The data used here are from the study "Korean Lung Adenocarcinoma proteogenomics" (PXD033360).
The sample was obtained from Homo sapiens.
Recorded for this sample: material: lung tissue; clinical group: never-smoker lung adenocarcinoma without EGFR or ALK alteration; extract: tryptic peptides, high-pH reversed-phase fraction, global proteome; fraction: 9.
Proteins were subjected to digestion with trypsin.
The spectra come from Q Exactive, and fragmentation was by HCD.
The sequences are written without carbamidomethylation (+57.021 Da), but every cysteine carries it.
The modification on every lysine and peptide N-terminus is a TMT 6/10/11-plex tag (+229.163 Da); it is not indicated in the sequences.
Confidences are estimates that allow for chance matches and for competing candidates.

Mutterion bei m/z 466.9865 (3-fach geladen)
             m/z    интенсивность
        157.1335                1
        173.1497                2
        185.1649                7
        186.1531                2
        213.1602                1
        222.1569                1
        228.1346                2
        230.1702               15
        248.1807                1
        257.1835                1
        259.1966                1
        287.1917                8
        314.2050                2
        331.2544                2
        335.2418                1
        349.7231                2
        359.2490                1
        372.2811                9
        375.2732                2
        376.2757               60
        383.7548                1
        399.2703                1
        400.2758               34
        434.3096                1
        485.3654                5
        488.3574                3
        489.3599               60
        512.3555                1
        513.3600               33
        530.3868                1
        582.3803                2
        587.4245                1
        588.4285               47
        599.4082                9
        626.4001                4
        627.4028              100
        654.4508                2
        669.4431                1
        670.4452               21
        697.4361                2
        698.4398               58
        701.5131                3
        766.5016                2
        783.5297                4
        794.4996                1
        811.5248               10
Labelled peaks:
  376.2757 y1 +K
  489.3599 y2 +I
  588.4285 y3 +V
  701.5131 y4 +I
  287.1917 b1 +G
  400.2758 b2 +L
  513.3600 b3 +L
  627.4028 b4 +N
  698.4398 b5 +A
  811.5248 b6 +I
  359.2490 y1-NH3
  794.4996 b6-NH3
  259.1966 a1
  372.2811 a2
  485.3654 a3
  599.4082 a4
  670.4452 a5
  783.5297 a6
  185.1649 internal IV-CO
  213.1602 internal IV
  228.1346 internal LN
  230.1702 intact tag
Proposed peptide: GLLNAIVIK (confident)
Modified residues: only the fixed ones | Molecular formula: C60[13C]8H121N13[15N]2O15 | Precursor error: +0.1 ppm | Share of listed intensity explained: 92% | Backbone bonds with an ion: 8 of 8 | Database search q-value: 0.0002 | Source protein: Ornithine aminotransferase, mitochondrial (OAT, P04181) | Protein positions: 375-383 | Protein's organism: Homo sapiens | Observed mass: 1397.938 Da | Order taken from the database: none